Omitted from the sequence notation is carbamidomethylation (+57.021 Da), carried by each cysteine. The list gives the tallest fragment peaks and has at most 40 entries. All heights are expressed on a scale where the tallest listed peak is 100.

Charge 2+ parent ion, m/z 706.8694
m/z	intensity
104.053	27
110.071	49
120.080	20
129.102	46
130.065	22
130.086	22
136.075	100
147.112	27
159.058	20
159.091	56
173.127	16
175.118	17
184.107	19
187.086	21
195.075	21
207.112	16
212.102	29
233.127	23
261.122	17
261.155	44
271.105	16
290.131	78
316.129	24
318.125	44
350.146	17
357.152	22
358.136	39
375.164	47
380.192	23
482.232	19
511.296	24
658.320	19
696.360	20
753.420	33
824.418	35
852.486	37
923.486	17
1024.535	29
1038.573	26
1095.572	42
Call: NPYWVLEHINK
Estimated confidence: 0.99
Mods: none
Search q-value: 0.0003
Protein: Endonuclease (DASC09_031080, A0AAV5QLX7)
Precursor neutral mass: 1411.724 Da
Stretches of unproven order: N1-P2, L6-E7, H8-I9
Assigned peaks:
immonium Y: 136.075
immonium W: 159.091
immonium H: 110.071
b3: 375.164
y1-H2O: 129.102
y2: 261.155
b3-NH3: 358.136
y7: 852.486
y6: 753.420
b2: 212.102
y1: 147.112
y8: 1038.573
y4: 511.296
int PY-CO: 233.127
int LEH: 380.192
b3-H2O: 357.152
y1-NH3: 130.086
b2-NH3: 195.075
a2: 184.107
int YW: 350.146
int PY: 261.122

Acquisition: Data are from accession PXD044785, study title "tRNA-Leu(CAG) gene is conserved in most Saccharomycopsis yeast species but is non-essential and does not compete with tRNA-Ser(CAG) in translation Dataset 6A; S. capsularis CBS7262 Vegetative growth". The sample under study is from Saccharomycopsis capsularis. Conditions of this sample: strain: CBS7262; material: cells; time: vegetative growth, 3 days; medium: YPD agar. The digestion used trypsin. Spectra were acquired by HCD fragmentation; the instrument was Q Exactive.